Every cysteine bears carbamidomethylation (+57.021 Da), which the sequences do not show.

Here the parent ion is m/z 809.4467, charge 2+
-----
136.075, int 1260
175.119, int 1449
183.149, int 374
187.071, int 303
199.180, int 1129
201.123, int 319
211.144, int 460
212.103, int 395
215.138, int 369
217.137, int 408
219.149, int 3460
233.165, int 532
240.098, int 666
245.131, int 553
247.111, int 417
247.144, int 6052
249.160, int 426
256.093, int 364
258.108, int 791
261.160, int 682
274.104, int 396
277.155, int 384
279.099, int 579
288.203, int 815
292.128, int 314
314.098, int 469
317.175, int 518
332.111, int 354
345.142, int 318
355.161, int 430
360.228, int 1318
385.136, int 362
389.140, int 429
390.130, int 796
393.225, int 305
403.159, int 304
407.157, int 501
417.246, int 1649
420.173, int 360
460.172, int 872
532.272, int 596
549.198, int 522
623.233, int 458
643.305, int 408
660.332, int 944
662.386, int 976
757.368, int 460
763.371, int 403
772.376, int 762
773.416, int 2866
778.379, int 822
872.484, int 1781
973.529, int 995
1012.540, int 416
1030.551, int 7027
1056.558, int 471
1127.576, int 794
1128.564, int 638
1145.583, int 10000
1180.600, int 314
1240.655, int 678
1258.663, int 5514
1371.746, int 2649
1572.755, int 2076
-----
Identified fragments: 175.119 [y(1)], 201.123 [internal TV], 219.149 [a(2)], 233.165 [internal FL-CO], 247.144 [b(2)], 256.093 [internal DGT-H2O], 261.160 [internal FL], 274.104 [internal DGT], 288.203 [y(2)], 360.228 [b(3)], 417.246 [y(3)], 532.272 [y(4)], 643.305 [y(5)-NH3], 660.332 [y(5)], 773.416 [y(6)], 872.484 [y(7)], 973.529 [y(8)], 1012.540 [y(9)-H2O], 1030.551 [y(9)], 1127.576 [y(10)-H2O], 1128.564 [y(10)-NH3], 1145.583 [y(10)], 1240.655 [y(11)-H2O], 1258.663 [y(11)], 1371.746 [y(12)]
Top hit: VFLIDGTVIQDELR
ID confidence: likely
Close rivals: VFLLDGTVIQDELR (unlikely)
Neutral mass: 1616.879 Da

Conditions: Recorded for this sample: organism: Cuerna striata; material: spermatostyles (pooled from several males); extract: SDS-PAGE gel slice, in-gel tryptic digest; fraction: gel slice 4. Protein cleavage by trypsin. Instrument = Orbitrap Fusion Lumos.